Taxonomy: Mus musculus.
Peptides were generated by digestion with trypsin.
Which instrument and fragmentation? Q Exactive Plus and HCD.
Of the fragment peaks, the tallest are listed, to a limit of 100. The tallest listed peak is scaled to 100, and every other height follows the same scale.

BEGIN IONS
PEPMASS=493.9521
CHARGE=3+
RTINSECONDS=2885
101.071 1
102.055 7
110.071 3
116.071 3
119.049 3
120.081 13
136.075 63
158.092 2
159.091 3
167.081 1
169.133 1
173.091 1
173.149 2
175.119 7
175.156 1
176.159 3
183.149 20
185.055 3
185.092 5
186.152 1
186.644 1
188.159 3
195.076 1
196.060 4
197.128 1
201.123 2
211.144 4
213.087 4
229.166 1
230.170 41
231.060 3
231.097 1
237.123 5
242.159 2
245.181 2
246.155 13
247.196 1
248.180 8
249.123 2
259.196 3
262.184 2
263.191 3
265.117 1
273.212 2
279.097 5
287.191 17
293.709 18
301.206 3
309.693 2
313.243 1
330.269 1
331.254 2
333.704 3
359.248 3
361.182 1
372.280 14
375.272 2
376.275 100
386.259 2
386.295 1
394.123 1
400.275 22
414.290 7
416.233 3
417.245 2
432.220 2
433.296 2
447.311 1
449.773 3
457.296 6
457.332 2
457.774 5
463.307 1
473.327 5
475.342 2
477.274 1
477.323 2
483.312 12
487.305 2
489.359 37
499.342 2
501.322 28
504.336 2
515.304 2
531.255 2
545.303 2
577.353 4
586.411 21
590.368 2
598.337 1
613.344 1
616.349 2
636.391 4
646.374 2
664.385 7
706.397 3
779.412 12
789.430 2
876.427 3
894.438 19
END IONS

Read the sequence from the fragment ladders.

The precursor's neutral mass is 1478.834 Da, given m/z 493.9521 and charge 3+.

The y series goes from the C-terminus, and its starting value is water plus a proton (19.018):
y1 376.275: +357.257 = K(+229.16)
y2 489.359: +113.084 = L/I
y3 586.411: +97.052 = P
The gap from the last y ion to the whole peptide (MH+) is 893.43, which corresponds to an unresolved gap

Series: b; read from: N-terminus; start: a proton (1.007):
b1 287.191: +286.184 = G with the terminal +229.16
b2 400.275: +113.084 = L/I
b3 501.322: +101.047 = T
b4 664.385: +163.063 = Y
b5 779.412: +115.027 = D
b6 894.438: +115.026 = D
MH+ less water exceeds the last b ion by 567.39, corresponding to an unresolved gap

The peptide [TMT6plex]-GITYDDPIK[TMT6plex] is the match, with a theoretical mass of 1478.839 Da. Telling L from I takes more than these masses.

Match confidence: 0.99
Fragment ions: 136.08 [imm(Y)] | 183.15 [PI-CO internal] | 185.09 [DP-CO internal] | 211.14 [PI internal] | 213.09 [DP internal] | 230.17 [cleaved tag] | 231.06 [DD internal] | 237.12 [TY-CO internal] | 245.18 [y2²⁺] | 259.20 [a1] | 265.12 [TY internal] | 279.10 [YD internal] | 287.19 [b1] | 293.71 [y3²⁺] | 359.25 [y1-NH3] | 372.28 [a2] | 376.28 [y1] | 394.12 [YDD internal] | 400.28 [b2] | 473.33 [a3] | 483.31 [b3-H2O] | 489.36 [y2] | 501.32 [b3] | 586.41 [y3] | 636.39 [a4] | 646.37 [b4-H2O] | 664.39 [b4] | 779.41 [b5] | 876.43 [b6-H2O] | 894.44 [b6]